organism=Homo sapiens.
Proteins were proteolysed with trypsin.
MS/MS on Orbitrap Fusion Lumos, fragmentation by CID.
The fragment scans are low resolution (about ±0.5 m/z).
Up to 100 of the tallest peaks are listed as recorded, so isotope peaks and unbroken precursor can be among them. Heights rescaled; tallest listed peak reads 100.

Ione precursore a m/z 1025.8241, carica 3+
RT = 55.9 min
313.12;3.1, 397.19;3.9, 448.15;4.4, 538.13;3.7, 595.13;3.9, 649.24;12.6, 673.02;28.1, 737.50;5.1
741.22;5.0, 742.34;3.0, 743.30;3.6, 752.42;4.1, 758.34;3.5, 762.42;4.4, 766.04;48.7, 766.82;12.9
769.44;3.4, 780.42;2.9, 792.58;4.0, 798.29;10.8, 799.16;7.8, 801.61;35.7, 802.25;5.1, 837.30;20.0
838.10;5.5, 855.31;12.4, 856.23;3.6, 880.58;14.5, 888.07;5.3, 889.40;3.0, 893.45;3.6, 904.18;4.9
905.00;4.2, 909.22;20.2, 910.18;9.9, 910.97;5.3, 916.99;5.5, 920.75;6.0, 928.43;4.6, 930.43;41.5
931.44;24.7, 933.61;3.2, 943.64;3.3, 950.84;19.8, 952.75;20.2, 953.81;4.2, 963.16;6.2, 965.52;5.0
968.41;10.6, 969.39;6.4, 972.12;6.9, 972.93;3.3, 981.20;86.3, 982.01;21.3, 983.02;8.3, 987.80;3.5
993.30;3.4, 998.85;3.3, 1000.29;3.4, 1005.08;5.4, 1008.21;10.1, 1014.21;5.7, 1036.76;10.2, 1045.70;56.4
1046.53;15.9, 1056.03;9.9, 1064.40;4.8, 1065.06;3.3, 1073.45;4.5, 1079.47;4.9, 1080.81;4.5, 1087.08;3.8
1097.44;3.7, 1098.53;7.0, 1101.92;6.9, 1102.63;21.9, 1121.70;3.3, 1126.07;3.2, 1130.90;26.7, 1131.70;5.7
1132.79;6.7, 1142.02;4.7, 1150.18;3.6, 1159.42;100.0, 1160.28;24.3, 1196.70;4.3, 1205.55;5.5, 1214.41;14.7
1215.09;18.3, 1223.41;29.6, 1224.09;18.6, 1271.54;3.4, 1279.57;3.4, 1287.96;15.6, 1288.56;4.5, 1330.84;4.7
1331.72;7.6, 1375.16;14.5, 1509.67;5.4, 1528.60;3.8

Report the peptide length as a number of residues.
The peptide has 29 residues.

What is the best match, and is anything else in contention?
EPTSSEQGGLEGSGSAAGEGK(tmt)PALSEEER (almost certain)

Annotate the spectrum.
649.24 [y5] | 762.42 [y6] | 930.43 [y8] | 673.02 [y10^2] | 766.04 [y12^2] | 837.30 [y14^2] | 880.58 [y15^2] | 909.22 [y16^2] | 952.75 [y17^2] | 981.20 [y18^2] | 1045.70 [y19^2] | 1130.90 [y21^2] | 1159.42 [y22^2] | 1223.41 [y23^2] | 1375.16 [y26^2] | 950.84 [y27^3] | 1036.76 [y19-H2O^2] | 397.19 [b4-H2O] | 798.29 [b8-H2O] | 855.31 [b9-H2O] | 968.41 [b10-H2O] | 1097.44 [b11-H2O] | 801.61 [y13^2 or b18^2] | 1214.41 [b24^2 or y23-H2O^2] | 1287.96 [y24^2 or y9] | 931.44 [y8 M+1]